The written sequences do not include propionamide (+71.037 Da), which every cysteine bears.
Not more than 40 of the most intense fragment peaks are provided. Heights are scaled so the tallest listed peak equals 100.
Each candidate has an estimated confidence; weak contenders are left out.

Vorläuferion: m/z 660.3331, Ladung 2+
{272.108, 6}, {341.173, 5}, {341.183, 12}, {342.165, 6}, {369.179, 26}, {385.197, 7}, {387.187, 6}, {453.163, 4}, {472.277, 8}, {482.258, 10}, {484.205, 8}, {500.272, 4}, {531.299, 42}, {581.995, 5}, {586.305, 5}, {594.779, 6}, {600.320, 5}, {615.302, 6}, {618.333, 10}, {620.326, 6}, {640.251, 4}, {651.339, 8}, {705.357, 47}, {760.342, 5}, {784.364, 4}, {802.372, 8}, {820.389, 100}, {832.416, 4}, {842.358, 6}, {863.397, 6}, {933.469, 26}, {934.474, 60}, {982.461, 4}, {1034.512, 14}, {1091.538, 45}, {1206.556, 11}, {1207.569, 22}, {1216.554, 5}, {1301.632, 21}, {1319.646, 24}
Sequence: IDGTIDSSPCLK (confidence 0.99)
Chemical formula: C55H94N14O21S | Calculated mass: 1318.6439 Da | Precursor mass error: +5.9 ppm | Share of listed intensity explained: 66% | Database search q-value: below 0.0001 | From protein: Ryanodine receptor 2 (RYR2, Q92736) | Position in protein: 1273-1284 | Protein's organism: Homo sapiens | Neutral mass: 1318.652 Da | Order taken from the database: P9-K12
Marked peaks:
272.11 internal PC
369.18 b(4)-H2O
387.19 b(4)
472.28 a(5)
482.26 b(5)-H2O
500.27 b(5)
531.30 y(4)
594.78 y(11)-H2O(2+)
600.32 y(5)-H2O
615.30 b(6)
618.33 y(5)
705.36 y(6)
802.37 y(7)-H2O
820.39 y(7)
933.47 y(8)
1034.51 y(9)
1091.54 y(10)
1206.56 y(11)
1319.65 precursor

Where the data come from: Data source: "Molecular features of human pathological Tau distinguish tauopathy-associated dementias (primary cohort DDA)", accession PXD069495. The biological source of the sample is Homo sapiens. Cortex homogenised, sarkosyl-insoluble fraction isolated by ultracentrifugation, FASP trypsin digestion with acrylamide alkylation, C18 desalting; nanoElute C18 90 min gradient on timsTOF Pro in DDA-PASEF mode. Sample details: material: cerebral cortex; clinical group: chronic traumatic encephalopathy; extract: sarkosyl-insoluble fraction. Cleaved with trypsin. Recorded on timsTOF Pro.